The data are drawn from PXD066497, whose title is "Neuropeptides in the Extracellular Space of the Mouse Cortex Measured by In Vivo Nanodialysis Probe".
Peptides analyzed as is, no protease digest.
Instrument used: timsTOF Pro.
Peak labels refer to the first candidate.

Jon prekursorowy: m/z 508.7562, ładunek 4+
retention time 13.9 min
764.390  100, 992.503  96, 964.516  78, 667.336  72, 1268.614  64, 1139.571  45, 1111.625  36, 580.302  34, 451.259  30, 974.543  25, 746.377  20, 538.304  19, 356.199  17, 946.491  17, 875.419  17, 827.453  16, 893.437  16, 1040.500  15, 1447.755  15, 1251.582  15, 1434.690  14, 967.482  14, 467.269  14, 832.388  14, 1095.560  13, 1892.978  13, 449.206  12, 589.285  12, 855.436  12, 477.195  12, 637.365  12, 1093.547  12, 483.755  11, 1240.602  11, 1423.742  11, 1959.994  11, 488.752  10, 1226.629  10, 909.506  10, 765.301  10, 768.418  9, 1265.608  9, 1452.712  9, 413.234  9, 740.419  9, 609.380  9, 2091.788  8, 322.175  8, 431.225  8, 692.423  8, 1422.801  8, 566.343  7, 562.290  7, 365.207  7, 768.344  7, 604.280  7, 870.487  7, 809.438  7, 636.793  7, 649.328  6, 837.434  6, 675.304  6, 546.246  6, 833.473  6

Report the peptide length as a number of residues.
It has 17 residues.

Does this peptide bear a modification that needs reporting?
Yes (cyclisation to pyroglutamate on the N-terminus).

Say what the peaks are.
451.259 y3
467.269 b4
477.195 internal PSEY
562.290 y4-H2O
566.343 b5
580.302 y4
589.285 y9 2+
609.380 a6
637.365 b6
649.328 y5-H2O
667.336 y5
740.419 a7
746.377 y6-H2O
764.390 y6
768.418 b7
827.453 a8
837.434 b8-H2O
855.436 b8
875.419 y7-H2O
893.437 y7
964.516 a9
992.503 b9
1040.500 y8
1139.571 b10
1251.582 b11-NH3
1268.614 b11
1434.690 b13-H2O
1452.712 b13

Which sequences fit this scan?
(pyro)-QRAKVAMSHFEPSEYIR (0.99)

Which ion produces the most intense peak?
m/z 764.390, ion y6, the last 6 residues (PSEYIR), charge 1+.

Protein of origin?
Aconitate hydratase, mitochondrial (Aco2, Q99KI0), residues 28 to 44.

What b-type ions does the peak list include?
b4, b5, b6, b7, b8, b9, b10, b11 and b13.